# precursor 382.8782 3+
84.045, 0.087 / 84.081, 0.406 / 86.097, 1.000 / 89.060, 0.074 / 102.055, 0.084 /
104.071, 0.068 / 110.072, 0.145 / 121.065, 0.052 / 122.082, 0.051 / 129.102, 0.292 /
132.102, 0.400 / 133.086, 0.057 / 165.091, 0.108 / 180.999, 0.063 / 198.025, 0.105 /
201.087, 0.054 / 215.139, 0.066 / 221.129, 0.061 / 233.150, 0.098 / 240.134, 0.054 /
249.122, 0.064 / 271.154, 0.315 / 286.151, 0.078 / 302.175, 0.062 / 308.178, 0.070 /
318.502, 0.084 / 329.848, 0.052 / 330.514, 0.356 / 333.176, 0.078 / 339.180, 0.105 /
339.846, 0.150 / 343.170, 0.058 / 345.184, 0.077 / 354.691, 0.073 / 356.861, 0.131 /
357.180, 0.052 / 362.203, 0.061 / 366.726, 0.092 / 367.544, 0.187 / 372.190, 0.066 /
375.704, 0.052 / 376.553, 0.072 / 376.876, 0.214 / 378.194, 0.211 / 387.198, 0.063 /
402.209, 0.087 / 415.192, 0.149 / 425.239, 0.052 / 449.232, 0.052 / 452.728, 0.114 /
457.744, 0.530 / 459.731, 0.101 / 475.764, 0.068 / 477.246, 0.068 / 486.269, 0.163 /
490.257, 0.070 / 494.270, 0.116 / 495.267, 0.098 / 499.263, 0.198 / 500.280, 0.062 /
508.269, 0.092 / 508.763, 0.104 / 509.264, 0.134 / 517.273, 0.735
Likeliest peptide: REENRTKTL (fairly confident, 95%)
Formula: C46H83N17O17
Calculated monoisotopic mass: 1145.6153 Da
Bond coverage: 5 of 8
Protein: CTTNBP2 N-terminal-like protein (CTTNBP2NL, Q9P2B4)
Measured neutral mass: 1145.613 Da
Peak assignments:
84.045  E-H2O immonium
84.081  K-NH3 immonium
86.097  L/I immonium
102.055  E immonium
132.102  y1
215.139  y2-H2O
233.150  y2
286.151  b2
343.170  b5++
366.726  y6++
376.876  parent-H2O+++
387.198  a3
415.192  b3
449.232  b7-NH3++
457.744  b7++
499.263  b8-H2O++
508.269  b8++

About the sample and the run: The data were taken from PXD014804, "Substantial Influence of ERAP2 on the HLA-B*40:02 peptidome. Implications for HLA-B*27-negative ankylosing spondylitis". This one is from Homo sapiens. The sample: strain: HMy2.C1R transfected with HLA-B*40:02; material: B lymphoblastoid cells; extract: HLA class I-bound peptides (W6/32 immunoaffinity, acid elution). Keep in mind that nobody digested this sample with a protease before measuring it. Spectra were recorded on Q Exactive using HCD fragmentation.